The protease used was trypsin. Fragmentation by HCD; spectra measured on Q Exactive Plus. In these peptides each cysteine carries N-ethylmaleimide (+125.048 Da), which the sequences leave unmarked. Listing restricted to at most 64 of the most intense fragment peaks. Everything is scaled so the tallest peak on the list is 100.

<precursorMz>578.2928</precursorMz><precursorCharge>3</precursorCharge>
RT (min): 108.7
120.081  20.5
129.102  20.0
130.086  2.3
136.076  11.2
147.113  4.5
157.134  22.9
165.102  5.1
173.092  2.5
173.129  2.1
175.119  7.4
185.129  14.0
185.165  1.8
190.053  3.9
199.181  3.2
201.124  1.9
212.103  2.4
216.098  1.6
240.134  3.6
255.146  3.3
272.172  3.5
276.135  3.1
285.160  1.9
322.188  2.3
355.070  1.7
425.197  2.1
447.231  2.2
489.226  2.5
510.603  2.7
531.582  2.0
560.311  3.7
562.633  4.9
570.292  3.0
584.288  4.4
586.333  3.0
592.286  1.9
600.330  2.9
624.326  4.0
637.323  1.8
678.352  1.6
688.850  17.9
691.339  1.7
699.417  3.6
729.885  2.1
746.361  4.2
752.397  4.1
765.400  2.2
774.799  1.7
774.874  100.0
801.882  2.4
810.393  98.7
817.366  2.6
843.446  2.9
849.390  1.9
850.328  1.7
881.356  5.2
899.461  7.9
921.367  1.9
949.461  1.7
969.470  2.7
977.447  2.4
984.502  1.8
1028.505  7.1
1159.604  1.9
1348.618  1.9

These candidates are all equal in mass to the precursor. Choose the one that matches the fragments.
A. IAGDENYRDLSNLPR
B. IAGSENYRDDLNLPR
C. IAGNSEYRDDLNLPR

IAGDENYRDLSNLPR (A). Ion types: b and y; matched: 11 for A, 7 for B and 7 for C.

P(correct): 0.99
Fragment assignments:
  175.119 y1+ +R
  272.172 y2+ +P
  586.333 y5+ +SNL
  699.417 y6+ +L
  624.326 y10++
  688.850 y11++ +E
  746.361 y12++ +D
  774.874 y13++ +G
  810.393 y14++ +A
  185.129 b2+ +IA
  1348.618 b12+
  255.146 y2-NH3+
  801.882 y14-NH3++
  157.134 a2+
  173.129 int LS-CO
  201.124 int LS
  136.076 imm(Y)